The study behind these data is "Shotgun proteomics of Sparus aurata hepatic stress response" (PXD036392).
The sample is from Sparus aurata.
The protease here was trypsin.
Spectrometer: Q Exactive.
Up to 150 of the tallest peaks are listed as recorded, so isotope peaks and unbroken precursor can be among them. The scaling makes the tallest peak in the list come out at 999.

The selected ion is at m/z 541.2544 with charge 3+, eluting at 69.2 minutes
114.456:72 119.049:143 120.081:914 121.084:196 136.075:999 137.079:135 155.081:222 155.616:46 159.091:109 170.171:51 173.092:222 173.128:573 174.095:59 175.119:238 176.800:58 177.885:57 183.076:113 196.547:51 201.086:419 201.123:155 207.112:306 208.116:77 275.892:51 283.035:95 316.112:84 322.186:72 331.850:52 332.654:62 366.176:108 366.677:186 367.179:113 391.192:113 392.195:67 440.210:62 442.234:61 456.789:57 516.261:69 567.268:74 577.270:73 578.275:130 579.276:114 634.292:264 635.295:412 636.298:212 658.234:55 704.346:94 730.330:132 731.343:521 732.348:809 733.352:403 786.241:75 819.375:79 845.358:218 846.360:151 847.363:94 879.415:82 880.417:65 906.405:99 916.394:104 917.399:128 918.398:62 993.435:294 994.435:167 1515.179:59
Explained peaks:
120.081: imm F
173.128: a2
993.435: y9
175.119: y1
121.084: imm F M+1
994.435: y9 M+1
201.123: b2
906.405: y8
704.346: y6
316.112: int EDA
819.375: y7
322.186: y2
516.261: y4
Best match: SLEDAISSDTSGHFR
ID confidence: very strong
Modified residues: none; Elemental formula: C67H104N20O27; Monoisotopic mass: 1620.7380 Da; Precursor mass error: +2.1 ppm; Matched intensity: 27%; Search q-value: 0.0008; Protein match: Annexin (LOC115571266, A0A671XDR7); Species: Sparus aurata
Probable second peptide in the scan: EAFPGWSER (2+), giving b2 201.086, y3 391.192, y4 577.270, y5 634.292, y6 731.343